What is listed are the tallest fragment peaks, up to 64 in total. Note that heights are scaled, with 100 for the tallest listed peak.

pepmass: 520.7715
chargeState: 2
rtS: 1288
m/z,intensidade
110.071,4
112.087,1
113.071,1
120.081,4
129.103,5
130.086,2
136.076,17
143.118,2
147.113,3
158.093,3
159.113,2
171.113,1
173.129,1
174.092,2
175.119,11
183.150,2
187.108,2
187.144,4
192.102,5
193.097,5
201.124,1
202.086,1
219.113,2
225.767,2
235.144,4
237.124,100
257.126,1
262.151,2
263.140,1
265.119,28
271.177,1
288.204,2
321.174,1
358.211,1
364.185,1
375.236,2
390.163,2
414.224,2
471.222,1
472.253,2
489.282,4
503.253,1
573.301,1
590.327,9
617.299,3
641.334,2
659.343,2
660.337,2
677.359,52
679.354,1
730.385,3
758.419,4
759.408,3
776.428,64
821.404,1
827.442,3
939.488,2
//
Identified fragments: imm. R-NH3 = 112.087, imm. Y = 136.076, y1-NH3 = 158.093, internal VS-CO = 159.113, internal SL-CO = 173.129, y1 = 175.119, internal VS = 187.108, internal SL = 201.124, internal YV-CO = 235.144, a2 = 237.124, internal YV = 263.140, b2 = 265.119, y2-NH3 = 271.177, y2 = 288.204, y3-NH3 = 358.211, b3 = 364.185, y3 = 375.236, internal STNS = 390.163, y4-NH3 = 472.253, y4 = 489.282, y5-NH3 = 573.301, y5 = 590.327, y6-H2O = 659.343, y6-NH3 = 660.337, y6 = 677.359, y7-H2O = 758.419, y7-NH3 = 759.408, y7 = 776.428, y8 = 939.488
Sequence: TYVSTNSLR
Confidence: 99%
Modified residues: none; Bonds covered: 8 of 8; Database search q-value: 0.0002; Observed mass: 1039.528 Da; Order not fixed by the main ion series: none

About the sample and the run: Protein cleavage by trypsin. Fragmentation by HCD.